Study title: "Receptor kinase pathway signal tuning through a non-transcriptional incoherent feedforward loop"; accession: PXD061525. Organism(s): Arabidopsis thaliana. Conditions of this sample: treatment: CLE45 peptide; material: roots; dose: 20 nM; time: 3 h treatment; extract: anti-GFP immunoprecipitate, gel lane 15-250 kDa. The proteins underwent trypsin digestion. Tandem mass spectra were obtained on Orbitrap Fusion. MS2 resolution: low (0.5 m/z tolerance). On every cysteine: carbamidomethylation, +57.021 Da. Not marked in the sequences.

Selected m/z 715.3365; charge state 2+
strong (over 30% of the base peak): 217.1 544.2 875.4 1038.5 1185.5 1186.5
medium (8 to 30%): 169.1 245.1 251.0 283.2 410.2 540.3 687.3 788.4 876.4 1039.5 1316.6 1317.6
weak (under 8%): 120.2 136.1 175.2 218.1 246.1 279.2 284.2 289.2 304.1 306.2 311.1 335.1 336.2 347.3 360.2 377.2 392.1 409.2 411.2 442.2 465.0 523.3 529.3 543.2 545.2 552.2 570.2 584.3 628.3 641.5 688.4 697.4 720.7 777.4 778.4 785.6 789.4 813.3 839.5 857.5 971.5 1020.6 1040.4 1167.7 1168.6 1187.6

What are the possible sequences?
1. IMFYSTFYAMR (near certain)

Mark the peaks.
{"imm F": 120.2, "imm Y": 136.1, "y1": 175.2, "a2": 217.1, "b2": 245.1, "y2": 306.2, "y3-NH3": 360.2, "y3": 377.2, "b3": 392.1, "y4-NH3": 523.3, "y4": 540.3, "y5": 687.3, "y5 isotope": 688.4, "y6": 788.4, "y6 isotope": 789.4, "y7": 875.4, "y7 isotope": 876.4, "y8": 1038.5, "y8 isotope": 1039.5, "y9-NH3": 1168.6, "y9": 1185.5, "y9 isotope": 1186.5, "y10": 1316.6, "y10 isotope": 1317.6}

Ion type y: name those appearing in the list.
y1, y2, y3, y4, y5, y6, y7, y8, y9 and y10.